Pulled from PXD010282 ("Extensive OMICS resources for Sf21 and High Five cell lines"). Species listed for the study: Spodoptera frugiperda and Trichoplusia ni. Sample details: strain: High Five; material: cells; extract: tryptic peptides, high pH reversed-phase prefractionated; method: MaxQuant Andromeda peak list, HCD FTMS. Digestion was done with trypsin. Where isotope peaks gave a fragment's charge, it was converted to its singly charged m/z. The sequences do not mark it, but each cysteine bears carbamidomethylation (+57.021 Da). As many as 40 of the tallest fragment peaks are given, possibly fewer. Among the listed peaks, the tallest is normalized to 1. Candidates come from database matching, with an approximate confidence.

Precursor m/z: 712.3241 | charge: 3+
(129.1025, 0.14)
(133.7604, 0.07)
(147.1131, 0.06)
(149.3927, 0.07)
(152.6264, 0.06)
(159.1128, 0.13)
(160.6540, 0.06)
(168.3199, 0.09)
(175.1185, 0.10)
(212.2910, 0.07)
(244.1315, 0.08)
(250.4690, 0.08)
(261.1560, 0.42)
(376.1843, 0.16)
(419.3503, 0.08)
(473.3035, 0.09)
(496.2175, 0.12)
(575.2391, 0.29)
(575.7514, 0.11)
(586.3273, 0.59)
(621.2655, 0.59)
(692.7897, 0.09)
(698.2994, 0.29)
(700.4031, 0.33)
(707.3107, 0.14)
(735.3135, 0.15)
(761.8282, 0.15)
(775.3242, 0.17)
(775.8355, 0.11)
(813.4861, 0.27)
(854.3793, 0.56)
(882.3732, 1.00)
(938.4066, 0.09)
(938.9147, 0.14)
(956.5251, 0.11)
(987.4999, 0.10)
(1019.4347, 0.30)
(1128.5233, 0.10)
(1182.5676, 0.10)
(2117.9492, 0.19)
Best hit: RDYADGGFHEYTHPLDNK
Conf.: 99%
Mods: none
Explained intensity: 57%
Cleavages seen: 9 of 17
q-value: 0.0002
Protein: Hemolin (LOC113502124, A0A7E5WF33)
Species: Trichoplusia ni
Interpreted peaks: 129.1025 (y1-H2O); 147.1131 (y1); 244.1315 (y2-NH3); 261.1560 (y2); 376.1843 (y3); 586.3273 (y5); 621.2655 (b5); 707.3107 (a7); 735.3135 (b7); 775.3242 (b13^2+); 854.3793 (a8); 882.3732 (b8); 987.4999 (y8); 1019.4347 (b9)